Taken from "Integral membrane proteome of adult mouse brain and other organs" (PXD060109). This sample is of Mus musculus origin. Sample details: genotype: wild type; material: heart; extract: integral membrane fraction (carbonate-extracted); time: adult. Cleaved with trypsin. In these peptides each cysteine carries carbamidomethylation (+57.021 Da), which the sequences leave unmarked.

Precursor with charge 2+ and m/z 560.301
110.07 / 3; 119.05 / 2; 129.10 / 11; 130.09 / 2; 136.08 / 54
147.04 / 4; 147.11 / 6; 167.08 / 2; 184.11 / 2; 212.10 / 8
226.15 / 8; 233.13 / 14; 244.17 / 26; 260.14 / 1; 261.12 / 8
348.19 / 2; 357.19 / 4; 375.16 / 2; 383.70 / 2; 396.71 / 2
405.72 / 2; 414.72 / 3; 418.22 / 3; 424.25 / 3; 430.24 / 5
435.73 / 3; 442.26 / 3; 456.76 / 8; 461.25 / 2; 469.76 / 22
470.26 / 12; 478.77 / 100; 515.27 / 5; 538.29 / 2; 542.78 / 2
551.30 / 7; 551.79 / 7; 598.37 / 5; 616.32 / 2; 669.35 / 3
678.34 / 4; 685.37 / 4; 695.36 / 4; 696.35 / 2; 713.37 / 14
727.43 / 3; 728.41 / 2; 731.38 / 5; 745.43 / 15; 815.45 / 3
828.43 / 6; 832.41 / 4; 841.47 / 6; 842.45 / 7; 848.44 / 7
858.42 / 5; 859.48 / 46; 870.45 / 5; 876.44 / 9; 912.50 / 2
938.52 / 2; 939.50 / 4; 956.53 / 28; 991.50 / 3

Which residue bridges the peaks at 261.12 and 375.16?
The separation is 114.04, consistent with asparagine (N) at residue mass 114.04.

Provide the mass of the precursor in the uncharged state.
1118.587 Da, found by subtracting 1.00728 from the m/z and multiplying the difference by 2.

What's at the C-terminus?
Lysine, symbol K.

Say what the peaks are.
mz,ion
478.77,y8(2+)
136.08,Y immonium
859.48,y7
956.53,y8
244.17,y2
469.76,y8-18(2+)
745.43,y6
713.37,internal PNFRPT
233.13,a2
470.26,y8-17(2+)
129.10,y1-18
876.44,b7
226.15,y2-18
212.10,internal PN
261.12,b2
551.30,precursor-18(2+)
842.45,y7-17
551.79,precursor-17(2+)
848.44,a7
147.11,y1
841.47,y7-18
515.27,internal PNFR
598.37,y5
430.24,y7(2+)
858.42,b7-18
678.34,b5
939.50,y8-17
424.25,y4-18
442.26,y4
418.22,internal NFR
727.43,y6-18
130.09,y1-17
938.52,y8-18
184.11,internal PN-28
728.41,y6-17
375.16,b3

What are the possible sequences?
YPNFRPTPK (prob. 0.99)